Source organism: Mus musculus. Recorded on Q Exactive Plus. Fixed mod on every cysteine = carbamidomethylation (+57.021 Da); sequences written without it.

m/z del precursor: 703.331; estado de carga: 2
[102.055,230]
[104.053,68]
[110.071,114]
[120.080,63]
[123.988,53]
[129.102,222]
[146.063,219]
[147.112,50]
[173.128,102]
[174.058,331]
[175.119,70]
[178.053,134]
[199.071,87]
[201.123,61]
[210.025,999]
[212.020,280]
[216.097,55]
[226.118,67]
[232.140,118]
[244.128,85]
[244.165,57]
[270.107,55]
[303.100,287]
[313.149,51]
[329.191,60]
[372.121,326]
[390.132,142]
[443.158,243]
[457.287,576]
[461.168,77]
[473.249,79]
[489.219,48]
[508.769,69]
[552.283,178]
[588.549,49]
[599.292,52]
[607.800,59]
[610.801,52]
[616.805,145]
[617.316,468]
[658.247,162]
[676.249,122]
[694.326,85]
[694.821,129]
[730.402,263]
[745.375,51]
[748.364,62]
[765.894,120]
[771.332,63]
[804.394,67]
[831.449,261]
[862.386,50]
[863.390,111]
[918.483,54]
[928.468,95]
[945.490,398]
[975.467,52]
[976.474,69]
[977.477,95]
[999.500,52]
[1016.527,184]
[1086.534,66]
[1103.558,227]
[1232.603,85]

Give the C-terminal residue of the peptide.
Lysine, written K.

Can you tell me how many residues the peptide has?
Its length is 12 residues.

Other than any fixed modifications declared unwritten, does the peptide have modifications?
The answer is yes: acetylation on the N-terminus.

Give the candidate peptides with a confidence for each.
(ac)-MESANTLCPGRK (prob. 0.99)

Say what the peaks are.
immonium E (102.055), immonium M (104.053), y1-H2O (129.102), a1 (146.063), y1 (147.112), b1 (174.058), internal-NT (216.097), b2 (303.100), b3-H2O (372.121), b3 (390.132), b4-H2O (443.158), y4 (457.287), b4 (461.168), y8^2+ (473.249), internal-NTLC (489.219), y9^2+ (508.769), y10^2+ (552.283), y11-H2O^2+ (607.800), y11^2+ (616.805), y5 (617.316), b6-H2O (658.247), precursor-H2O^2+ (694.326), precursor-NH3^2+ (694.821), y6 (730.402), b7-H2O (771.332), y7 (831.449), y8-NH3 (928.468), y8 (945.490), y9-NH3 (999.500), y9 (1016.527), y10-NH3 (1086.534), y10 (1103.558), y11 (1232.603)

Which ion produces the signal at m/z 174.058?
The signal at m/z 174.058 is annotated b1: the first residue (M), charge 1+.